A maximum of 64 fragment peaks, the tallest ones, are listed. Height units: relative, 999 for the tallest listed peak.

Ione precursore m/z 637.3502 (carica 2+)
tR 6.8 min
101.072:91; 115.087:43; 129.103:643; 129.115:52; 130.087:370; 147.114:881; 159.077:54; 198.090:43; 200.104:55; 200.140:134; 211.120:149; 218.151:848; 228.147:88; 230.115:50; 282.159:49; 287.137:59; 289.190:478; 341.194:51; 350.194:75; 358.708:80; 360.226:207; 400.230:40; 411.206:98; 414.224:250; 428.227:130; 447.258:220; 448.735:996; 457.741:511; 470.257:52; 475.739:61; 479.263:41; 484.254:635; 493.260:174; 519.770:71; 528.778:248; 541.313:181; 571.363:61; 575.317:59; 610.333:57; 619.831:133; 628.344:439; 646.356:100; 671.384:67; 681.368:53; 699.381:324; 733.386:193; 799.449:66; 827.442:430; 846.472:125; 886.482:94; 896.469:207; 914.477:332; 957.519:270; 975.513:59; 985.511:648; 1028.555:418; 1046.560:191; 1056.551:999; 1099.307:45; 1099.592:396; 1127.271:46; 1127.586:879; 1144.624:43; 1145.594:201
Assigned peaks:
y1: 147.114
y2: 218.151
y3: 289.190
y4: 360.226
y5: 447.258
y6: 575.317
y7: 646.356
y8: 733.386
y9: 846.472
y10: 975.513
y11: 1046.560
b2: 228.147
b4: 428.227
b5: 541.313
b6: 628.344
b7: 699.381
b7^2: 350.194
b8: 827.442
b8^2: 414.224
b9: 914.477
b9^2: 457.741
b10: 985.511
b10^2: 493.260
b11: 1056.551
b11^2: 528.778
b12: 1127.586
y1-H2O: 129.103
y1-NH3: 130.087
y2-H2O: 200.140
b2-NH3: 211.120
b3-NH3: 282.159
b4-NH3: 411.206
b6-H2O: 610.333
b7-H2O: 681.368
b7-H2O^2: 341.194
b9-H2O: 896.469
b9-H2O^2: 448.735
b10-H2O^2: 484.254
b11-H2O^2: 519.770
a4: 400.230
a7: 671.384
a8: 799.449
a9: 886.482
a10: 957.519
a11: 1028.555
a12: 1099.592
internal SA: 159.077
internal AQ: 200.104
internal SAA: 230.115
internal SAQ: 287.137
Imm-Q: 101.072
Imm-R: 129.115
Proposed peptide: ARAEISAQSAAAK
Confidence in the match: 99%
Could also be: nothing close
Error: +5.7 ppm
Share of listed intensity explained: 94%
Backbone bonds with an ion: 11 of 12
From protein: ATP synthase subunit b (atpF, A0A4P6HQP9)
Termini: one end was not made by the enzyme
Stretches of unproven order: A1-R2

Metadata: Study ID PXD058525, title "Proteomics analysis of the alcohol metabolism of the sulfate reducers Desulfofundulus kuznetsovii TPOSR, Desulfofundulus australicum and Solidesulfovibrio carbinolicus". Sample conditions: material: cells; genotype: wild type; treatment: electron donor: ethanol; dose: 20 mM; medium: sulfate basal medium with cobalt and vitamin B12; time: mid-exponential phase. The peptides result from digestion with trypsin. The instrument in this experiment was Orbitrap Exploris 480; ions were fragmented by HCD.